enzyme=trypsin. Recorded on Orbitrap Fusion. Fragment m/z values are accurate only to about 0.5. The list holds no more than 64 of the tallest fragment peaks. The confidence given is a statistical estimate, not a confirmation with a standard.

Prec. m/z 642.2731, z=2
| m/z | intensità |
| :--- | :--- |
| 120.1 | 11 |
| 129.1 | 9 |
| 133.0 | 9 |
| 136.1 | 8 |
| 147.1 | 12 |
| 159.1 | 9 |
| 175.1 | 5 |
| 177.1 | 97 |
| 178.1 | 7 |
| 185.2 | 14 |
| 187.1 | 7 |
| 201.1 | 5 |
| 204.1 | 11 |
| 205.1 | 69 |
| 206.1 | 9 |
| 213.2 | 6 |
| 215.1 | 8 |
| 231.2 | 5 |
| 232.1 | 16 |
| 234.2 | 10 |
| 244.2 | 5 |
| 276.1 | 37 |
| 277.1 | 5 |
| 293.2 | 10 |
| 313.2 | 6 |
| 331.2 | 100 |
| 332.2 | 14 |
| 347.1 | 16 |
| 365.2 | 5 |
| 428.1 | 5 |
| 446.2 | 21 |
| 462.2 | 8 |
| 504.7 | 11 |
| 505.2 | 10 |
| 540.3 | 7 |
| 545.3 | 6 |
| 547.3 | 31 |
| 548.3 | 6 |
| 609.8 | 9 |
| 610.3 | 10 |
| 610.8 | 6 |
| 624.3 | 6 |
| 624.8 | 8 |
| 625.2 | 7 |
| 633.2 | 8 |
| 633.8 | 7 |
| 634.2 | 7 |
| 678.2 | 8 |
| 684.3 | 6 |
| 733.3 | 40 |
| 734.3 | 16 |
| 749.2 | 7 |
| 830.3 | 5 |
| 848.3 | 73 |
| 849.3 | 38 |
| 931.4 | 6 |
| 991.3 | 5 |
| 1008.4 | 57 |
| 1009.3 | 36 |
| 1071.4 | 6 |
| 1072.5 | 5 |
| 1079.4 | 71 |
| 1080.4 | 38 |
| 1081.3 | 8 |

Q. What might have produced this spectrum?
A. GFAC[Carbamidomethyl]DWTDPSK 0.99

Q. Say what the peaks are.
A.
m/z 120.1: imm. F
m/z 129.1: y1-H2O
m/z 147.1: y1
m/z 159.1: imm. W
m/z 177.1: a2
m/z 187.1: b2-H2O
m/z 205.1: b2
m/z 234.2: y2
m/z 276.1: b3
m/z 313.2: y3-H2O
m/z 331.2: y3
m/z 428.1: y4-H2O
m/z 446.2: y4
m/z 504.7: y8^2+
m/z 540.3: y9^2+
m/z 547.3: y5
m/z 548.3: y5 iso1
m/z 633.2: parent-H2O^2+
m/z 733.3: y6
m/z 734.3: y6 iso1
m/z 830.3: y7-H2O
m/z 848.3: y7
m/z 849.3: y7 iso1
m/z 991.3: y8-NH3
m/z 1008.4: y8
m/z 1009.3: y8 iso1
m/z 1079.4: y9
m/z 1080.4: y9 iso1

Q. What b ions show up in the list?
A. b2 and b3.

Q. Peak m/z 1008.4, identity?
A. The annotation at m/z 1008.4 is y8, which stands for the last 8 residues (CDWTDPSK), charge 1+.

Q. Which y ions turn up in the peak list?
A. y1, y2, y3, y4, y5, y6, y7, y8 and y9.